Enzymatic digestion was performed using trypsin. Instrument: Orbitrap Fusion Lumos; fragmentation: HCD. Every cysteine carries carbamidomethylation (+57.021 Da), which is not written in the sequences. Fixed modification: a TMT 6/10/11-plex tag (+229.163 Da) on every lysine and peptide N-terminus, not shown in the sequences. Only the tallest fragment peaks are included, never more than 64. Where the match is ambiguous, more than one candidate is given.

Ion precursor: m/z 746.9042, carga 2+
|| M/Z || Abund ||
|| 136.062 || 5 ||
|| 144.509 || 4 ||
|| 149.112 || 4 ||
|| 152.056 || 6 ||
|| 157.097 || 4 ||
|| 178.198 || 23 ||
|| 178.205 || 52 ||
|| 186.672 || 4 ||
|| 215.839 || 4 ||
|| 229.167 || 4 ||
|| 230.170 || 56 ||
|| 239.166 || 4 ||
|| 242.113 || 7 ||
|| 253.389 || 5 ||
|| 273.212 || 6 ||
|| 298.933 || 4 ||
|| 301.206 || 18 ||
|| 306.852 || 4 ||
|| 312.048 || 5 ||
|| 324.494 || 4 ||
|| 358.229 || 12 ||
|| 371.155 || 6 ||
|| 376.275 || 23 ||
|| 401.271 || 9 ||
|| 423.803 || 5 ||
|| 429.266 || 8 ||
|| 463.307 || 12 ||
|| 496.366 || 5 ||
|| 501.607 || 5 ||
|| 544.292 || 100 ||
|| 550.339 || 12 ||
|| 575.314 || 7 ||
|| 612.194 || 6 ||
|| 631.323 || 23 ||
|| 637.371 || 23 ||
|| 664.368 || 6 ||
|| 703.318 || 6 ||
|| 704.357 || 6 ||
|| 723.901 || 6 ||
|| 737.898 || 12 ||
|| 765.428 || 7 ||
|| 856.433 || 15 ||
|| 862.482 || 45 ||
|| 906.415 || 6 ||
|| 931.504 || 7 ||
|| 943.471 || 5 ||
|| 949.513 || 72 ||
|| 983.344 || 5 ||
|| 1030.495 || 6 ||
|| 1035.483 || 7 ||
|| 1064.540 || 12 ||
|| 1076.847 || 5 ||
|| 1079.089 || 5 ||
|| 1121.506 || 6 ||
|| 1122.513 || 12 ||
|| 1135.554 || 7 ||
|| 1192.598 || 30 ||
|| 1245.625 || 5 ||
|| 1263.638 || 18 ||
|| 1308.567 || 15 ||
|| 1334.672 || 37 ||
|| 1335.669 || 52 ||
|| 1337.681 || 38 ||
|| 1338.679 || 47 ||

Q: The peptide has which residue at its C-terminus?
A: Lysine, K.

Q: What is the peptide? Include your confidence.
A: {"AGADSPQSSSK": "99%"}

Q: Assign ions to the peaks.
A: 230.170 [cleaved tag], 273.212 [a1], 301.206 [b1], 358.229 [b2], 371.155 [int. ADSP], 376.275 [y1], 401.271 [a3], 429.266 [b3], 463.307 [y2], 544.292 [b4], 550.339 [y3], 631.323 [b5], 637.371 [y4], 737.898 [precursor-H2O(2+)], 765.428 [y5], 856.433 [b7], 862.482 [y6], 931.504 [y7-H2O], 943.471 [b8], 949.513 [y7], 1030.495 [b9], 1064.540 [y8], 1192.598 [y10]

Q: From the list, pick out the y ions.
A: y1, y2, y3, y4, y5, y6, y7, y8 and y10.

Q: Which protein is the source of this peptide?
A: Isoleucine--tRNA ligase, mitochondrial (Iars2, Q8BIJ6), residues 46 to 56.

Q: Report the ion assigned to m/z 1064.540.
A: That's y8 at m/z 1064.540, in other words the last 8 residues (DSPQSSSK), charge 1+.